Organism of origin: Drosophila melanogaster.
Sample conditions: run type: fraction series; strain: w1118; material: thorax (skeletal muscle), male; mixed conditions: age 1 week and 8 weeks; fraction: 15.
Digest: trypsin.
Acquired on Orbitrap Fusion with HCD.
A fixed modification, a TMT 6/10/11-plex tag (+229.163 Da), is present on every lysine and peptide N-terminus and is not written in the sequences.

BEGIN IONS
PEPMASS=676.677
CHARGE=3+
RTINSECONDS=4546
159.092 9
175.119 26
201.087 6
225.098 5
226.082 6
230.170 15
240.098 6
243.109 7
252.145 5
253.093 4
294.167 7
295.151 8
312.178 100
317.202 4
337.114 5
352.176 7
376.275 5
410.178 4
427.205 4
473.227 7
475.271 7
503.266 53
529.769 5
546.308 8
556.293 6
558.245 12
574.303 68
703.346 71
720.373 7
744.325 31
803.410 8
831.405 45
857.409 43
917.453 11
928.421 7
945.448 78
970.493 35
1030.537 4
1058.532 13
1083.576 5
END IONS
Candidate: SGEAEQNIILWMDHR (almost certain)
Chemical formula: C85[13C]4H139N24[15N]O27S
Theoretical neutral mass: 2027.0097 Da
Matched intensity: 93%
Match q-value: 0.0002
From protein: FGGY carbohydrate kinase domain-containing protein (Dmel\CG11594, Q9VZJ8)
Protein's organism: Drosophila melanogaster
Measured neutral mass: 2027.009 Da
Stretches of unproven order: G2-E3
What each peak is:
159.092 → immonium W
175.119 → y1
201.087 → int EA
225.098 → int DH-CO
230.170 → cleaved tag
243.109 → int QN
253.093 → int DH
294.167 → y2-H2O
295.151 → y2-NH3
312.178 → y2
317.202 → b1
410.178 → y3-NH3
427.205 → y3
475.271 → a3
503.266 → b3
546.308 → a4
556.293 → b4-H2O
558.245 → y4
574.303 → b4
703.346 → b5
744.325 → y5
803.410 → a6
831.405 → b6
857.409 → y6
917.453 → a7
928.421 → b7-NH3
945.448 → b7
970.493 → y7
1030.537 → a8
1058.532 → b8
1083.576 → y8